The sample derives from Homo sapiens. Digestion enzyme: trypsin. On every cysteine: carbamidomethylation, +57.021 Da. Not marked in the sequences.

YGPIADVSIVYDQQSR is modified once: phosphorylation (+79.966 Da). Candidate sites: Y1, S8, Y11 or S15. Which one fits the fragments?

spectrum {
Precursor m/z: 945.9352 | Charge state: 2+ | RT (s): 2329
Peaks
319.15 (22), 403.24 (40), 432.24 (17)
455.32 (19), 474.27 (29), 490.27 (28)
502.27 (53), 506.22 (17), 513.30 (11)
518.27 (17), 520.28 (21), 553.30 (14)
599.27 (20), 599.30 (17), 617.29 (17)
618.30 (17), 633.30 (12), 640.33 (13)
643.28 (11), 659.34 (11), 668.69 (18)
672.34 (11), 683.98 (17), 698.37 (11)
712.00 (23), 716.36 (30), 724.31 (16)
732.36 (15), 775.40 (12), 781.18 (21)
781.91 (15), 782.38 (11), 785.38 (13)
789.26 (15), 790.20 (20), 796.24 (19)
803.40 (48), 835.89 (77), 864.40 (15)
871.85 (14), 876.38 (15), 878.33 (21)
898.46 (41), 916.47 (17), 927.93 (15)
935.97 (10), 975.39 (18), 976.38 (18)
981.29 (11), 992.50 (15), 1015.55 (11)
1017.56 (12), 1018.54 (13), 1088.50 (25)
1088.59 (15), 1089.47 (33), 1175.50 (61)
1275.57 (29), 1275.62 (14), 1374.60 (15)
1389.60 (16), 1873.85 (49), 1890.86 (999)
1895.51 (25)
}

Putting the modification on Y11 matches b8 at 803.40, b9 at 916.47 and y7 at 975.39; putting it on S8 does not. Putting the modification on Y11 matches y4 at 518.27 and y5 at 633.30; putting it on S15 does not. Ion(s) b5 at 502.27, y14(2+) at 835.89 and y9 at 1175.50: match for Y11, no match for Y1. The modification is on Y11: YGPIADVSIVY(ph)DQQSR.

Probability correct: 99%
Fragment ions: 1890.86 parent | 835.89 y14(2+) | 1175.50 y9 | 502.27 b5 | 803.40 b8 | 898.46 b9-H2O | 716.36 b7 | 474.27 a5 | 599.27 b6-H2O | 975.39 y7 | 916.47 b9 | 518.27 y4 | 617.29 b6 | 1389.60 y11 | 864.40 y15(2+) | 785.38 b8-H2O | 633.30 y5 | 1015.55 b10